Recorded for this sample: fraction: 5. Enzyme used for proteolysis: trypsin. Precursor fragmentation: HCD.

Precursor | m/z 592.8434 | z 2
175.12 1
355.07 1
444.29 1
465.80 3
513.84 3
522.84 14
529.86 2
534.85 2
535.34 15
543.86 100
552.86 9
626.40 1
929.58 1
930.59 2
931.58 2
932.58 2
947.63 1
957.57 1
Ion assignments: 175.12 (y1 +R), 444.29 (y4 +VLG), 626.40 (y6-H3PO4), 543.86 (parent-H3PO4^2)
Rank 1: (+304.21)-RLS(+79.97)VLGR
ID confidence: tentative, 55%